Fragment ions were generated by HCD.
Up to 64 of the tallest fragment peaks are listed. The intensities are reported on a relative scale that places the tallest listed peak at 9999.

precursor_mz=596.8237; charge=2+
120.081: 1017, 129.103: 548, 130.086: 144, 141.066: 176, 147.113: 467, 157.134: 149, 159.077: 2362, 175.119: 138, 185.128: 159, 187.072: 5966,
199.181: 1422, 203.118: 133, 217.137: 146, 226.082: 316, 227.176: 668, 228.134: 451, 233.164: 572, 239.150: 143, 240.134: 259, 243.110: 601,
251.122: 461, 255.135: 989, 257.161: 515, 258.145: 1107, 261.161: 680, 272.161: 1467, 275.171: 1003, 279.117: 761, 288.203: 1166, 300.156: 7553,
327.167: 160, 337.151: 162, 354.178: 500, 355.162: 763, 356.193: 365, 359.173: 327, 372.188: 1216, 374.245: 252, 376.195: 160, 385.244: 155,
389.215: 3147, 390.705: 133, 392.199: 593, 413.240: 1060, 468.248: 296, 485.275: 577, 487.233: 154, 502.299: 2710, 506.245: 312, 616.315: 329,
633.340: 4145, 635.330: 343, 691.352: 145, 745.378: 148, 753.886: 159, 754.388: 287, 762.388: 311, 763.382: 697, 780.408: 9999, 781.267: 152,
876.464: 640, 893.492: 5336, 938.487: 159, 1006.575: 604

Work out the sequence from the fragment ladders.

Precursor at m/z 596.8237 and 2+, hence neutral mass 1191.633 Da.

y ladder, starting at 19.018 for water plus a proton, read from the C-terminus:
y1 147.113: +128.095 = K
y2 275.171: +128.058 = Q
y3 389.215: +114.044 = N
y4 502.299: +113.084 = L/I
y5 633.340: +131.041 = M
y6 780.408: +147.068 = F
y7 893.492: +113.084 = L/I
y8 1006.575: +113.083 = L/I
End of the y ladder to MH+: 186.07 = tentatively W, or A + D, or E + G, order unknown

Starting from a proton (1.007), the b series reads from the N-terminus:
b ion 187.072: +186.065 = tentatively W, or A + D, or E + G, order unknown
b ion 300.156: +113.084 = L/I
b ion 413.240: +113.084 = L/I
b ion 691.352: +278.112 = tentatively F + M, order unknown

Reading, N- to C-terminus: [186.065]LLFMLNQK (unresolved stretches are given as masses). L = Leu or Ile.

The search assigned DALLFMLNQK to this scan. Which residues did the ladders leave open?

Gap 186.065 -> DA (186.064)
Calculated mass 1191.632 Da; observed 1191.633 Da.

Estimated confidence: 99%
Annotated peaks: immonium F at 120.08; y1-H2O at 129.10; y1-NH3 at 130.09; y1 at 147.11; int(AL-CO) at 157.13; a2 at 159.08; int(AL) at 185.13; b2 at 187.07; int(LL-CO) at 199.18; int(LL) at 227.18; int(LN) at 228.13; int(LF-CO) at 233.16; int(NQ) at 243.11; int(FM-CO) at 251.12; y2-H2O at 257.16; y2-NH3 at 258.15; int(LF) at 261.16; a3 at 272.16; y2 at 275.17; int(FM) at 279.12; b3 at 300.16; int(LNQ) at 356.19; int(MLN) at 359.17; y3-NH3 at 372.19; int(LLF) at 374.25; a4 at 385.24; y3 at 389.22; y6++ at 390.71; int(LFM) at 392.20; b4 at 413.24; y4-NH3 at 485.28; int(MLNQ) at 487.23; y4 at 502.30; int(FMLN) at 506.25; y5-NH3 at 616.32; y5 at 633.34; b6 at 691.35; y6-NH3 at 763.38; y6 at 780.41; y7-NH3 at 876.46; y7 at 893.49; y8 at 1006.58